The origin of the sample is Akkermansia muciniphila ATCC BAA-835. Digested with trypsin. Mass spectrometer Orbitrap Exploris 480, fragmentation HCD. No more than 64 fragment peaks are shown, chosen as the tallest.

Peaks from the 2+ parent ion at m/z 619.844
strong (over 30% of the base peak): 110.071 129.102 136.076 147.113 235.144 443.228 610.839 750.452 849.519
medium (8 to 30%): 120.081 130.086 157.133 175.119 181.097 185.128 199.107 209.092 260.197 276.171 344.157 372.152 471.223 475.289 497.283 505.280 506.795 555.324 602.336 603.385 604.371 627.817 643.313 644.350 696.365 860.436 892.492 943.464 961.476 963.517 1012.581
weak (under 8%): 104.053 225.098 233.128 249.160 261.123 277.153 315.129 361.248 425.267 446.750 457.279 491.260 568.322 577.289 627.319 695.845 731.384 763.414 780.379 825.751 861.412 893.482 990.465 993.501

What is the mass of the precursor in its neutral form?
Using (m/z − 1.00728) × 2, the mass is 1237.673 Da.

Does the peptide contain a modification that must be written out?
None.

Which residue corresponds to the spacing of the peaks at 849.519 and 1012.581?
Difference 163.062, in line with tyrosine (Y) (residue mass 163.063).

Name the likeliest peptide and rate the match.
EPYVFKNTIK (very high, 99%)

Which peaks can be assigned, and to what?
610.839 precursor-H2O++, 136.076 imm Y, 750.452 y6+, 129.102 y1-H2O+, 147.113 y1+, 849.519 y7+, 130.086 y1-NH3+, 603.385 y5+, 1012.581 y8+, 471.223 b4-H2O+, 555.324 y9++, 209.092 b2-H2O+, 961.476 b8-H2O+, 475.289 y4+, 372.152 b3-H2O+, 506.795 y8++, 199.107 a2+, 860.436 b7-H2O+, 120.081 imm F, 260.197 y2+, 276.171 int FK, 261.123 int PY, 457.279 y4-H2O+, 425.267 y7++, 233.128 int PY-CO, 361.248 y3+, 861.412 b7-NH3+, 491.260 int FKNT